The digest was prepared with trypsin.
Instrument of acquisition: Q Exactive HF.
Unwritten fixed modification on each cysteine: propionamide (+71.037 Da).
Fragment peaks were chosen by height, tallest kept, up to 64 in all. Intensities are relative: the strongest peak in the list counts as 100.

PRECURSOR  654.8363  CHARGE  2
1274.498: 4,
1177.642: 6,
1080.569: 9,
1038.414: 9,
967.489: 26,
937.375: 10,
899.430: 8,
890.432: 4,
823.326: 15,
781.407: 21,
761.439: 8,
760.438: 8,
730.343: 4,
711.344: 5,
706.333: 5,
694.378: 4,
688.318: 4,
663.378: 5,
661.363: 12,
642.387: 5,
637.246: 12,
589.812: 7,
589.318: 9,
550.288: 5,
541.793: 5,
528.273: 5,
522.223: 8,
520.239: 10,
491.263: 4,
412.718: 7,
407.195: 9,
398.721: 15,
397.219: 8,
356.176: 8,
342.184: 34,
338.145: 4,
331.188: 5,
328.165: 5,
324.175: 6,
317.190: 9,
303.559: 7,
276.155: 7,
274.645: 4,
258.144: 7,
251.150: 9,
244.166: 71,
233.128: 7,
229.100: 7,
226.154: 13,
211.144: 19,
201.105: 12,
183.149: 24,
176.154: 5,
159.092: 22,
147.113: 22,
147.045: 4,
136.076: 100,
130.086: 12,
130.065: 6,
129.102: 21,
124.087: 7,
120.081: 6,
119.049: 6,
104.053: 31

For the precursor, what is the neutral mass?
1307.658 Da, calculated as (m/z − 1.00728) × 2.

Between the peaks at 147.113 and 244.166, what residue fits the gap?
A gap of 97.053 fits proline (P), residue mass 97.053.

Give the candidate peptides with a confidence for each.
MPLWSSYTVPK
Certainty: almost certain, 99%

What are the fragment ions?
M immonium 104.053
y1-H2O 129.102
y1-NH3 130.086
Y immonium 136.076
y1 147.113
W immonium 159.092
int. PL-CO 183.149
a2 201.105
int. PL 211.144
y2-H2O 226.154
b2 229.100
y2 244.166
b3-H2O 324.175
b3 342.184
b4 528.273
y10++ 589.318
y6 694.378
y7 781.407
y8 967.489
y9 1080.569
y10 1177.642

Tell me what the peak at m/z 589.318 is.
m/z 589.318 = y10++; the last 10 residues (PLWSSYTVPK), charge 2+.

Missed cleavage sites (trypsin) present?
No missed sites.

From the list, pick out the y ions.
y1, y2, y6, y7, y8, y9 and y10.